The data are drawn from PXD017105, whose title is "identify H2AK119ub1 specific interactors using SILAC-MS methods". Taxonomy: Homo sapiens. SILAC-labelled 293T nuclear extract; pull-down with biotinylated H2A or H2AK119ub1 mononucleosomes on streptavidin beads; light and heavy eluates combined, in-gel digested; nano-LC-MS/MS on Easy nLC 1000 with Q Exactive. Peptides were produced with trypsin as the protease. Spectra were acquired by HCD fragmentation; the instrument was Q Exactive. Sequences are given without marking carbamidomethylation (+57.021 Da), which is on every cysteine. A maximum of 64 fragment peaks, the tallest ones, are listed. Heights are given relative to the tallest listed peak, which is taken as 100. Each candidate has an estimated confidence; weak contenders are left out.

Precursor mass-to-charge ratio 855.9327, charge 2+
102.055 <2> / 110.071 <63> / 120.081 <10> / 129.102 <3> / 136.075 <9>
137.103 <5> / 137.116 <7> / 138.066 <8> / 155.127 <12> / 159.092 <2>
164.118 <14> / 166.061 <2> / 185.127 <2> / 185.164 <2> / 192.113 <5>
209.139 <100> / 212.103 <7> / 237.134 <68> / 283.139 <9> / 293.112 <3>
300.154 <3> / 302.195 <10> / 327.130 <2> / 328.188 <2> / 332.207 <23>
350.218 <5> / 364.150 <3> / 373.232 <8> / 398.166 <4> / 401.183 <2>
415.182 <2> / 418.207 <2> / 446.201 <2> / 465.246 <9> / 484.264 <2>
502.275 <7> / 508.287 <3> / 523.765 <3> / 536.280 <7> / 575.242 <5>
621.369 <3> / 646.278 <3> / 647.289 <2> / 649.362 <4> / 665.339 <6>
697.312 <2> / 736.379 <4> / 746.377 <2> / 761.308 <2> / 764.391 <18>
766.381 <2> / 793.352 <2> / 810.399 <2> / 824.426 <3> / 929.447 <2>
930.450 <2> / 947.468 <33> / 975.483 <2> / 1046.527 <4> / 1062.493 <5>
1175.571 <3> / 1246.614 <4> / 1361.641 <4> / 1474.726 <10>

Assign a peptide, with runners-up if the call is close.
HVLDALDPNAYEAFK[+8.0142]
Posterior probability: 0.99

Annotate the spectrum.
{"immonium E": 102.055, "immonium H": 110.071, "immonium F": 120.081, "immonium Y": 136.075, "y1-H2O": 137.116, "y1": 155.127, "internal-AL": 185.127, "a2": 209.139, "internal-PN": 212.103, "b2": 237.134, "internal-PNA": 283.139, "internal-YE": 293.112, "internal-LDA": 300.154, "y2": 302.195, "internal-DPN": 327.130, "internal-VLD": 328.188, "b3-H2O": 332.207, "b3": 350.218, "internal-AYE": 364.150, "y3": 373.232, "internal-DPNA": 398.166, "internal-DALD": 415.182, "internal-PNAY": 446.201, "b4": 465.246, "y4-H2O": 484.264, "y4": 502.275, "a5": 508.287, "b10++": 523.765, "b5": 536.280, "internal-PNAYE": 575.242, "a6": 621.369, "internal-PNAYEA": 646.278, "b6": 649.362, "y5": 665.339, "y6": 736.379, "b7-H2O": 746.377, "b7": 764.391, "y8-NH3": 930.450, "y8": 947.468, "b9": 975.483, "b10": 1046.527, "y9": 1062.493, "y10": 1175.571, "y11": 1246.614, "y12": 1361.641, "y13": 1474.726}

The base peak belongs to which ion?
mz=209.139; ion=a2; description=the first 2 residues (HV), charge 1+, minus CO

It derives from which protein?
DNA ligase 3 (LIG3, P49916), residues 428 to 442.

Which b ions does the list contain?
b2, b3, b4, b5, b6, b7, b9 and b10.